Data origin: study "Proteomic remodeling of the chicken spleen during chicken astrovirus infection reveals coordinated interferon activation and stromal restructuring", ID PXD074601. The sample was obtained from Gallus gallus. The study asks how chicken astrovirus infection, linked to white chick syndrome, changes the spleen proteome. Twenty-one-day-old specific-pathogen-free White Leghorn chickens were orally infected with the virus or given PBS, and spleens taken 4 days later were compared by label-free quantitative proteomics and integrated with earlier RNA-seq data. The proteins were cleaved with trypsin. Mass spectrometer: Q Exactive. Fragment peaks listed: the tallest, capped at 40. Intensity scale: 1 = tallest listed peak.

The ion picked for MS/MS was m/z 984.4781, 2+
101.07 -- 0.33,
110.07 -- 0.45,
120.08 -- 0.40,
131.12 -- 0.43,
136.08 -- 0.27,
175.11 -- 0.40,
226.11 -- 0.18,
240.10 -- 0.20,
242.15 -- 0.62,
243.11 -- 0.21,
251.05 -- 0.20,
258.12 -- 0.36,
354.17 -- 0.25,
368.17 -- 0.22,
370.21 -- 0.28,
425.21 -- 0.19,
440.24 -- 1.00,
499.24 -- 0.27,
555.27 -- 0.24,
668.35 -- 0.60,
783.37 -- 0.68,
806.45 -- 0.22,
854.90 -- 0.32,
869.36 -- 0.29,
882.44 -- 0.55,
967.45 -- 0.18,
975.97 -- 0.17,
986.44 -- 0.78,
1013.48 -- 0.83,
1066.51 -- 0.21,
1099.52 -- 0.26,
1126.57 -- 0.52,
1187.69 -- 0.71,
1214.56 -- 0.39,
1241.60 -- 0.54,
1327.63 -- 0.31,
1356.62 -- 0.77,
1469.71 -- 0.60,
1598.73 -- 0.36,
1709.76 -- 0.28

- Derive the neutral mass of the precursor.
  1966.942 Da, i.e. (m/z − 1.00728) × 2.

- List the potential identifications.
  LQQELDDLMVDLDHQR
Match probability: 99%

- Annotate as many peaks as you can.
  101.07 = imm. Q; 110.07 = imm. H; 242.15 = b2; 370.21 = b3; 440.24 = y3; 555.27 = y4; 668.35 = y5; 783.37 = y6; 854.90 = y14-H2O^2+; 882.44 = y7; 975.97 = parent-NH3^2+; 1013.48 = y8; 1126.57 = y9; 1241.60 = y10; 1356.62 = y11; 1469.71 = y12

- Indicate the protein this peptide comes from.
  Myosin, heavy chain 10, non-muscle (MYH10, A0A8V1AJQ0), residues 1457 to 1472 (other genes whose proteins hold it: 3).

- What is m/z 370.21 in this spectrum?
  m/z: 370.21 | Ion: b3 | Description: the first 3 residues (LQQ), charge 1+

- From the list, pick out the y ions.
  y3, y4, y5, y6, y7, y8, y9, y10, y11 and y12.